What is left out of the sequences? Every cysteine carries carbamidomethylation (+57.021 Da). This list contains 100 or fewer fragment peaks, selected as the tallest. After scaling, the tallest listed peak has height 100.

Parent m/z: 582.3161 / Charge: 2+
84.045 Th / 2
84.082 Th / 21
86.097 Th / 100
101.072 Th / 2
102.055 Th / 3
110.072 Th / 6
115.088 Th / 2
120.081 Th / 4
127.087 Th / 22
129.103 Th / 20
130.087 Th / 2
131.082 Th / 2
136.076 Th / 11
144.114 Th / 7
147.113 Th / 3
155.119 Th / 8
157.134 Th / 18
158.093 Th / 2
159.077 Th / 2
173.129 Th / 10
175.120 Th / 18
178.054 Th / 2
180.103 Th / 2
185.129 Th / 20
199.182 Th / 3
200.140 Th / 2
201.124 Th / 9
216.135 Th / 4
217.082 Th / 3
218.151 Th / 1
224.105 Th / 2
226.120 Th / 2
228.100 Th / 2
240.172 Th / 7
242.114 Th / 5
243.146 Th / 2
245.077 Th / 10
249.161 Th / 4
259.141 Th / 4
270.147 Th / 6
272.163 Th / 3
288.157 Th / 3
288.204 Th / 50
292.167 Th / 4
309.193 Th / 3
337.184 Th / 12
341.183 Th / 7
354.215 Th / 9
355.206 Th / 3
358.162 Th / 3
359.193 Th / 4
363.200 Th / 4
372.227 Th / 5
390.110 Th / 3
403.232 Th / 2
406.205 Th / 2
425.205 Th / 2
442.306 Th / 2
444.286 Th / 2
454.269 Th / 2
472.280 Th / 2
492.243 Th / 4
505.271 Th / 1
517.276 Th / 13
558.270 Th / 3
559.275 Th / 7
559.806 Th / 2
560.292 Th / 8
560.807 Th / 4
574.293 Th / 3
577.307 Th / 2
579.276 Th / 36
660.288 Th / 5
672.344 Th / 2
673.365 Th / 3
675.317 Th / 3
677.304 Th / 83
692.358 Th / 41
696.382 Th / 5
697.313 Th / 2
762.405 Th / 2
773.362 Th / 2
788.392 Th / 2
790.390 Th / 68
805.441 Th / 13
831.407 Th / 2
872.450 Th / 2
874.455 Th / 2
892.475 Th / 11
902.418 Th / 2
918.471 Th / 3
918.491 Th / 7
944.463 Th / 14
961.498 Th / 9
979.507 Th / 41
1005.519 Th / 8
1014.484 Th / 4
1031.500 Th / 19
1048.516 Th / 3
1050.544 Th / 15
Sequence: IASSLISESTR
Confidence: 0.99
Other contenders: nothing close
Theoretical neutral mass: 1162.6194 Da
Intensity explained: 40%
Organism: Enterobacter cloacae
Interpreted peaks: 86.097 immonium L/I | 979.507 y9 | 692.358 y6 | 579.276 y5 | 185.129 b2 | 157.134 a2 | 175.120 y1 | 1050.544 y10 | 805.441 y7 | 892.475 y8 | 961.498 y9-H2O | 341.183 b4-H2O | 270.147 int. SSL-H2O | 363.200 y3 | 492.243 y4 | 359.193 b4 | 259.141 y2-NH3 | 102.055 immonium E | 288.157 int. SSL | 272.163 b3 | 84.045 immonium E-H2O | 158.093 y1-NH3 | 444.286 a5 | 454.269 b5-H2O | 874.455 y8-H2O | 472.280 b5

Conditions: The biological material was derived from Enterobacter cloacae. Enzymatic digestion was performed using trypsin. The peptides were measured on Q Exactive Plus. Fragment m/z values are singly charged equivalents where a charge could be assigned, and as recorded otherwise.